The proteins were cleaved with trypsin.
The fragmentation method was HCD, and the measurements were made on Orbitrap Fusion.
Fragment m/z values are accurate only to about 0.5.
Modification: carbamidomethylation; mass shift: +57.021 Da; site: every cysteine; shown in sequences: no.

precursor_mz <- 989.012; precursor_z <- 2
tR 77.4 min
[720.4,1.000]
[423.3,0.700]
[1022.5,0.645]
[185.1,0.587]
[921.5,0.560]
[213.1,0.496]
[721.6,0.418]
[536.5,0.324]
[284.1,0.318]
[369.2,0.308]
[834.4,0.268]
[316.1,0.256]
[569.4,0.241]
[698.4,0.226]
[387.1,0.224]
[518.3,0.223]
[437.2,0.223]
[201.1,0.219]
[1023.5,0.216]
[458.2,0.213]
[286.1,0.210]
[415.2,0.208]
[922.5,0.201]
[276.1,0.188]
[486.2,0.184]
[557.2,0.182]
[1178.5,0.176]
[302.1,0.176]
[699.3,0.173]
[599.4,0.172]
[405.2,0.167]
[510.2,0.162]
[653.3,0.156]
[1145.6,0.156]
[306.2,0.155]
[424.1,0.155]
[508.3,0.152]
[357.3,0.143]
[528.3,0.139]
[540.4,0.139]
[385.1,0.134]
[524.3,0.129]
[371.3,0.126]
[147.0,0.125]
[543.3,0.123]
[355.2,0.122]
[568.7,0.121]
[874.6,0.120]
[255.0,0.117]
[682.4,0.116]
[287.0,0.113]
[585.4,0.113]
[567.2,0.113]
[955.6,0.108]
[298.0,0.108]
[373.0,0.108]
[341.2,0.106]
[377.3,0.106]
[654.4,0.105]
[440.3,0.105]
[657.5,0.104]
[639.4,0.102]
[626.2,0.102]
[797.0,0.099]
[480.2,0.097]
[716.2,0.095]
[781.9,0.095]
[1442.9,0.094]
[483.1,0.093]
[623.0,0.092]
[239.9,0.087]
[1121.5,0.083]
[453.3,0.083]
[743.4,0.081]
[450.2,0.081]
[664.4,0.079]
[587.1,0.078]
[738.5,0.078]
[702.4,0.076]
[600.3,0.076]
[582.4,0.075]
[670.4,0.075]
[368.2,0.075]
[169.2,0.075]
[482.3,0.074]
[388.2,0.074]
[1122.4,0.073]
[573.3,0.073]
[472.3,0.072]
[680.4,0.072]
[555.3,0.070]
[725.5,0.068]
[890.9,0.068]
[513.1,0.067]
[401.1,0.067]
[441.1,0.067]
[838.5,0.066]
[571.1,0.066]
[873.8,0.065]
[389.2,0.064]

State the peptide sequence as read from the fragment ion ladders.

The neutral mass calculated from the precursor m/z 989.012 and charge 2+ is 1976.009 Da.

y series from the C-terminal end, starting value H2O + H+ (19.018):
y1 147.0: +128.0 = K/Q
y2 276.1: +129.1 = E
y3 423.3: +147.2 = F
y4 536.5: +113.2 = L/I
y6 720.4: +183.9 = a gap that may be A + L/I, or P + S (this step gives no order)
y7 834.4: +114.0 = N
y8 921.5: +87.1 = S
y9 1022.5: +101.0 = T
y10 1121.5: +99.0 = V
y11 1178.5: +57.0 = G
Taking the last y ion from MH+ leaves 798.5 = a gap, left open

From the N-terminus, the b series, with one proton (1.007) as its origin:
b2 213.1: +212.1 = a gap that may be D + P, or L/I + V (this step gives no order)
b3 284.1: +71.0 = A
b5 528.3: +244.2 = a gap that may be D + E, or F + P, or L/I + M, or M(+15.99) + P (this step gives no order)
b6 585.4: +57.1 = G
b7 698.4: +113.0 = L/I
b? 955.6: +257.2 = a gap that may be A + W, or C(+57.02) + P, or E + K/Q, or R + T (this step gives no order)

From b 698.4, y 1178.5 and the neutral mass: 101.1 = T

Reading, N- to C-terminus: [212.1 Da]A[244.2 Da]GLTGVTSN[183.9 Da]LFE(K/Q) (unresolved stretches are given as masses). L = Leu or Ile.

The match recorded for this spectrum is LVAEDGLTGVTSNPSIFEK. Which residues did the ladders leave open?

- LV: calculated 212.152, observed 212.1
- ED: calculated 244.070, observed 244.2
- PS: calculated 184.085, observed 183.9
Total: 1976.010 Da calculated, 1976.009 Da from the precursor.

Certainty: 99%
Annotated peaks:
mz,ion
147.0,y1
185.1,a2
213.1,b2
276.1,y2
284.1,b3
385.1,a4
405.2,y3-18
423.3,y3
424.1,y3 isotope
510.2,b5-18
518.3,y4-18
528.3,b5
536.5,y4
557.2,a6
567.2,b6-18
585.4,b6
670.4,a7
680.4,b7-18
698.4,b7
702.4,y6-18
720.4,y6
721.6,y6 isotope
725.5,y14^2+
834.4,y7
921.5,y8
922.5,y8 isotope
955.6,b10
1022.5,y9
1023.5,y9 isotope
1121.5,y10
1122.4,y10 isotope
1178.5,y11